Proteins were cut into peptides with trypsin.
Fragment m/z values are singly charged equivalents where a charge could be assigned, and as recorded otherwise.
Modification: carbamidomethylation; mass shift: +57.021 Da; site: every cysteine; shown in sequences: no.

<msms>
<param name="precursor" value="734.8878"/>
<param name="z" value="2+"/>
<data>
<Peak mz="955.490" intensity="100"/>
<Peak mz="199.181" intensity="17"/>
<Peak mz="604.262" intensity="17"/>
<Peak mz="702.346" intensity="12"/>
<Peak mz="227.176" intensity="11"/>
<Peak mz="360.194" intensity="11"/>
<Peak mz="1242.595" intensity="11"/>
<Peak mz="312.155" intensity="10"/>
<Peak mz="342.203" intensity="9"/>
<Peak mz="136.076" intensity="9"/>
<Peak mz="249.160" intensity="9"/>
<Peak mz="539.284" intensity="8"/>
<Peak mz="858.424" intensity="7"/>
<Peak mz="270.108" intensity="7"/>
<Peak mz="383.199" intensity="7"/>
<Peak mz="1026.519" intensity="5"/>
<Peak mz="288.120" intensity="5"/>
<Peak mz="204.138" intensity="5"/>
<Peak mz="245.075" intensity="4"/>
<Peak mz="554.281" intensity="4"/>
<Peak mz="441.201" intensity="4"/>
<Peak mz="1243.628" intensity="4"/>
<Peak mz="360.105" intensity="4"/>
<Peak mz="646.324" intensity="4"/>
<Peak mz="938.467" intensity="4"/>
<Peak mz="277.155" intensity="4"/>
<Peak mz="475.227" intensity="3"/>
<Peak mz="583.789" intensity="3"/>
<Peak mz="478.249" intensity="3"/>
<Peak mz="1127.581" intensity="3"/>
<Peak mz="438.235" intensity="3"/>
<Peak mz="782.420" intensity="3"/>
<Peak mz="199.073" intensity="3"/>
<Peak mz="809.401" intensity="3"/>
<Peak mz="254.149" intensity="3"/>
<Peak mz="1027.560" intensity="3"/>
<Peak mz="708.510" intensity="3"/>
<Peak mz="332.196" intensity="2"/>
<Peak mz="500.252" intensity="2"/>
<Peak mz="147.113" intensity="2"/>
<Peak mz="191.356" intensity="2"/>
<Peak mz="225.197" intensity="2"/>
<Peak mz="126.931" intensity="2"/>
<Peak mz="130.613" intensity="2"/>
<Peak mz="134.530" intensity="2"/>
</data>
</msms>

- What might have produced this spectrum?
  LLDTAPGVYTQYK, secure

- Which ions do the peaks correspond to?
  - 136.076: imm Y
- 147.113: y1
- 199.181: a2
- 227.176: b2
- 254.149: int PGV
- 270.108: int DTA-H2O
- 288.120: int DTA
- 342.203: b3
- 438.235: y3
- 478.249: y8++
- 539.284: y4
- 646.324: int PGVYTQ
- 702.346: y5
- 938.467: y8-NH3
- 955.490: y8
- 1026.519: y9
- 1127.581: y10
- 1242.595: y11

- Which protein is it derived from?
  Protein DENND6A (LOC118277527, A0A2H1WWP8, Spodoptera frugiperda), residues 353 to 365; the same sequence is also encoded elsewhere (other genes: 1).